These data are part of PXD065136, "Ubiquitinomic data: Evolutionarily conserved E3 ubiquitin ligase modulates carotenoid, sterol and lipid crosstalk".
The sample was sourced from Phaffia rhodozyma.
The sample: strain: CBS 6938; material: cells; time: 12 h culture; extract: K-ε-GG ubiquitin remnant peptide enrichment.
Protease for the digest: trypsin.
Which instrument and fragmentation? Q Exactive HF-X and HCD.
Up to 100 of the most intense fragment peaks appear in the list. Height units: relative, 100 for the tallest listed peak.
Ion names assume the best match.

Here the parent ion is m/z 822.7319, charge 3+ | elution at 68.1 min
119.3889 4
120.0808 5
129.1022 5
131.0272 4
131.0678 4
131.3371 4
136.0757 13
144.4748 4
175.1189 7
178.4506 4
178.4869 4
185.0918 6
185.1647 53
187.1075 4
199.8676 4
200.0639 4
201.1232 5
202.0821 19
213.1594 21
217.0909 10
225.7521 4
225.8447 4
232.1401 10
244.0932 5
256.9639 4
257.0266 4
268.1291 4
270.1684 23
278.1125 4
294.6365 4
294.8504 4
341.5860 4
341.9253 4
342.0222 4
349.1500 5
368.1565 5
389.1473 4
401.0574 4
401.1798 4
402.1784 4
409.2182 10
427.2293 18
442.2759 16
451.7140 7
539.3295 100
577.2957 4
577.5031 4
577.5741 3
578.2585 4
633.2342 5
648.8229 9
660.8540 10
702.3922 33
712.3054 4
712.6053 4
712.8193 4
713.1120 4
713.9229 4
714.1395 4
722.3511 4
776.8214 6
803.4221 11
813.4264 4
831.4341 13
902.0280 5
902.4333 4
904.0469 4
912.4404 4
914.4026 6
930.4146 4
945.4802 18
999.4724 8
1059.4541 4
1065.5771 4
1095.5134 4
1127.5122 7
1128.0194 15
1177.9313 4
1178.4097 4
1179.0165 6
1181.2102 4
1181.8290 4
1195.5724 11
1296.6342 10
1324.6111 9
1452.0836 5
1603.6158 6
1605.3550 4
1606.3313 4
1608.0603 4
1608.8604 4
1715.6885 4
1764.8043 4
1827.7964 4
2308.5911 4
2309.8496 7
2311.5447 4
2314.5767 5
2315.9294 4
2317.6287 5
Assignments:
175.1189 y1 +R
232.1401 y2 +G
442.2759 y4 +PL
539.3295 y5 +P
270.1684 y5^2+
702.3922 y6 +Y
831.4341 y7 +E
945.4802 y8 +N
1195.5724 y10 +SY
1324.6111 y11 +E
1827.7964 y15
914.4026 y15^2+
1127.5122 y18^2+ +PSK(gg)
213.1594 b2 +LV
1764.8043 b14
813.4264 y7-H2O
1095.5134 y18-CH4SO^2+
185.1647 a2
185.0918 int PS
244.0932 int NE
278.1125 int YN
389.1473 int C(cam)VE
409.2182 int PSK(gg)-H2O
427.2293 int PSK(gg)
633.2342 int PM(ox)C(cam)VE
136.0757 Imm-Y
1128.0194 y18^2+ isotope
Plausible peptides:
- LVPSK(gg)PM(ox)C(cam)VESYNEYPPLGR (0.99)
Chemical formula: C108H168N28O34S2
Calculated mass: 2465.1719 Da
Explained intensity: 54%
Cleavages seen: 11 of 19
Stretches of unproven order: L1-V2, P3-K5, P6-V9, S11-Y12, P17-L18